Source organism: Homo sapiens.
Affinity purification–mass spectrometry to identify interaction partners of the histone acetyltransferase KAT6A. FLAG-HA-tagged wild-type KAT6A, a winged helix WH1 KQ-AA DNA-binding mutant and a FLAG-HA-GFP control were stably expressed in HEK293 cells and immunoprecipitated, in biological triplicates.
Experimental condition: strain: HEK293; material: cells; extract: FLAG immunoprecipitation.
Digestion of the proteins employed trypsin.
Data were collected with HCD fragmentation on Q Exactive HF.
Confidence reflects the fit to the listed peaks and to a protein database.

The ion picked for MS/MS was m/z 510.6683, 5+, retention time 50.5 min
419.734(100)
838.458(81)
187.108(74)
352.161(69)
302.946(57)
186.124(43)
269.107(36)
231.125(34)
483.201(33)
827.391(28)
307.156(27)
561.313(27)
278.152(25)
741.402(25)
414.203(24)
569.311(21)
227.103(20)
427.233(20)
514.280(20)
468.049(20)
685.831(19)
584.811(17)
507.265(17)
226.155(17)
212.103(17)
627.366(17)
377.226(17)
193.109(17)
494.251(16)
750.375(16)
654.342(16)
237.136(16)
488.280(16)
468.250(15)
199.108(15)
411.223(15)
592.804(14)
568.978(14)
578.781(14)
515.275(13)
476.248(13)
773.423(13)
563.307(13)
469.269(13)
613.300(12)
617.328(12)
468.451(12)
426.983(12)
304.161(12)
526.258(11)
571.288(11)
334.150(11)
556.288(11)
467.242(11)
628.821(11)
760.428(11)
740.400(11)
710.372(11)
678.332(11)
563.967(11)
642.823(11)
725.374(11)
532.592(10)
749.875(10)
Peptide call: DVHMPKHPELADKNVPNLHVMK
Confidence in the match: 0.99
Modifications: none
Mass error: +0.3 ppm
Matched intensity: 62%
Observed mass: 2548.305 Da
Stretches of unproven order: D1-H3, P5-H7, P8-L10, A11-D12, M21-K22
Assigned peaks: 187.108 [a2]; 199.108 [int(PE-CO)]; 212.103 [int(PN)]; 226.155 [int(PK)]; 227.103 [int(PE)]; 237.136 [int(VH)]; 269.107 [int(HM)]; 278.152 [y2]; 334.150 [b3-H2O]; 352.161 [b3]; 377.226 [y3]; 411.223 [y7-NH3 2+]; 414.203 [b7-H2O 2+]; 419.734 [y7 2+]; 469.269 [y8 2+]; 483.201 [b4]; 494.251 [int(HMPK)]; 507.265 [precursor-NH3 5+]; 514.280 [y4]; 561.313 [int(PNLHV)]; 568.978 [y15 3+]; 569.311 [y15 3+ isotope]; 571.288 [b15 3+]; 592.804 [b10 2+]; 627.366 [y5]; 654.342 [int(PELADK)]; 685.831 [b12 2+]; 741.402 [y6]; 749.875 [b13 2+]; 750.375 [b13 2+ isotope]; 827.391 [b7-H2O]; 838.458 [y7]